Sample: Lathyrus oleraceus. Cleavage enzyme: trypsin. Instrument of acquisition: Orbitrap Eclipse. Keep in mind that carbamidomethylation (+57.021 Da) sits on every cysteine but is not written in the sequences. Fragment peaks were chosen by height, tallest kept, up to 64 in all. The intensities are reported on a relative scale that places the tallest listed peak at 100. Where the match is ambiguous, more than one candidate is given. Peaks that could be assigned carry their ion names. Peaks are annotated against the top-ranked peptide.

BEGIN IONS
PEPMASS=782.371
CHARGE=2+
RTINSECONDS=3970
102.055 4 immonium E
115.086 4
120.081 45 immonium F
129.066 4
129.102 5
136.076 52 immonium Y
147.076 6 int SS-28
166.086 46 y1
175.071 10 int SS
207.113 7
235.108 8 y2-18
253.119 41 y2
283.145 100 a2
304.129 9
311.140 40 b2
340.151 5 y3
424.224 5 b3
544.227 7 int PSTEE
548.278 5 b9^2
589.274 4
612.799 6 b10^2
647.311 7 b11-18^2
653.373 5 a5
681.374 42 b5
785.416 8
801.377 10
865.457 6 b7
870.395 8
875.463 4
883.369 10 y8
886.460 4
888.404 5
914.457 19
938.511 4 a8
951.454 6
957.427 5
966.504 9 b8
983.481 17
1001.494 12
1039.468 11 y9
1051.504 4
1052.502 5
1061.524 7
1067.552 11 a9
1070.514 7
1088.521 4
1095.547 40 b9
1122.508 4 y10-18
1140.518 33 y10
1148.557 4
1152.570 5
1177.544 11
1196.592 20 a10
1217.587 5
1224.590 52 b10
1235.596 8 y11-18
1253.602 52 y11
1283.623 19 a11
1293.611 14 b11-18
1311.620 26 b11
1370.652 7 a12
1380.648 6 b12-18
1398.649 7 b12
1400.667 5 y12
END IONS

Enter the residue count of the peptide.
It contains 13 residues.

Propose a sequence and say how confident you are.
YFLTRPSTEESSF
Chance of being right: 99%

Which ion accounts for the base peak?
m/z 283.145 is assigned as a2, that is, the first 2 residues (YF), charge 1+, minus CO.

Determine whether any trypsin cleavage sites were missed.
None present.

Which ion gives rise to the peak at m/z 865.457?
At m/z 865.457 the ion is b7, which denotes the first 7 residues (YFLTRPS), charge 1+.

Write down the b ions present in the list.
b2, b3, b5, b7, b8, b9, b10, b11 and b12.